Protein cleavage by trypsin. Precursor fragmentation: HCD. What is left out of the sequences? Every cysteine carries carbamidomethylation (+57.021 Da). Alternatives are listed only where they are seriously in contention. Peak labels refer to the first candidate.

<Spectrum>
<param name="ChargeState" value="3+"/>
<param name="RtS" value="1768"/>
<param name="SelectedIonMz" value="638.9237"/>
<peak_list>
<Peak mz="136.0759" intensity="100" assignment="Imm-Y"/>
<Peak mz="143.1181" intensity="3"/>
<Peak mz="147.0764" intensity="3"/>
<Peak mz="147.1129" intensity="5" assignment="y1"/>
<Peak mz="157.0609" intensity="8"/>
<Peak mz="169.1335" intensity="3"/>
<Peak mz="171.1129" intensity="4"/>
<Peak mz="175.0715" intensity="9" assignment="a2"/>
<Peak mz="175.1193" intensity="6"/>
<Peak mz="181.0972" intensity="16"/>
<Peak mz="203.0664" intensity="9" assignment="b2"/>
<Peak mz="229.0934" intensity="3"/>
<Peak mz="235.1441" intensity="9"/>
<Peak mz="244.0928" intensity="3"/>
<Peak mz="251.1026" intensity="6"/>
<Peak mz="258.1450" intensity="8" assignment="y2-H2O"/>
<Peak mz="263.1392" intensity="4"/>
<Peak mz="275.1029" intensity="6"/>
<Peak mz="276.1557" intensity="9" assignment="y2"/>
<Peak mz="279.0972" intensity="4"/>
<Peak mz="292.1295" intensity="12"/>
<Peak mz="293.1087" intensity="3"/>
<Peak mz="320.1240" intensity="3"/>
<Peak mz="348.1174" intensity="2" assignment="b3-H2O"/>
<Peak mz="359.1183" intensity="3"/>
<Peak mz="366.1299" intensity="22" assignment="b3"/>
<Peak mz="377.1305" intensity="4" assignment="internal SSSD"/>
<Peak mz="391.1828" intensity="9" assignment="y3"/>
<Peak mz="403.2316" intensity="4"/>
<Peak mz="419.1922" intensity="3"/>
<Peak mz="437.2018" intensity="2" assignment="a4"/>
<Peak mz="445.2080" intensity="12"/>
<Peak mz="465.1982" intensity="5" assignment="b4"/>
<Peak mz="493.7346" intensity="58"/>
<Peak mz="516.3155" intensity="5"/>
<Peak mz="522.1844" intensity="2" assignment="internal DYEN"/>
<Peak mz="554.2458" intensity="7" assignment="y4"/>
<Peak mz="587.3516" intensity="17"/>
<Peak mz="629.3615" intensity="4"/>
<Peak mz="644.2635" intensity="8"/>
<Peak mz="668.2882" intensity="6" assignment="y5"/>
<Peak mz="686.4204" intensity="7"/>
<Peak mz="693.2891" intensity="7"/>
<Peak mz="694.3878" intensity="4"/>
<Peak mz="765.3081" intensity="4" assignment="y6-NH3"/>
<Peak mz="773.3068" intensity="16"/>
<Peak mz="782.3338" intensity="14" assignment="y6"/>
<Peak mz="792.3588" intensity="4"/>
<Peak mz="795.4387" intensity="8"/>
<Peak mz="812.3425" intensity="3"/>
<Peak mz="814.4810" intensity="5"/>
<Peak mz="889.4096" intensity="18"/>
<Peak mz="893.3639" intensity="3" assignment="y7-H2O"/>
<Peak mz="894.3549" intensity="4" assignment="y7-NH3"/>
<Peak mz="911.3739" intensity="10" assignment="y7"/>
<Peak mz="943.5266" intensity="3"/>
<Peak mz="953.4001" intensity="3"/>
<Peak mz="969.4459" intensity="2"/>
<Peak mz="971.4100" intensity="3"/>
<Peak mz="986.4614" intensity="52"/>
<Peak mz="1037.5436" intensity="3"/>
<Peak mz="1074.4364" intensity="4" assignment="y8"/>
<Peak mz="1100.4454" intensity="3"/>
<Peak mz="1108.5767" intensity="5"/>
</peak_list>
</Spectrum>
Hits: {"SDYVSSSDYENNYDEK": "firm, 99%"}
PTMs: none
Precursor mass error: +2.8 ppm
Bonds covered: 11 of 15
Probable second peptide in the scan: REQDDEPTEQVAIVER (3+), giving y1 175.1193, y3 403.2316, y4 516.3155, y5 587.3516, b5 644.2635, y6 686.4204, b6 773.3068, y7 814.4810, y8 943.5266, b8 971.4100, b9 1100.4454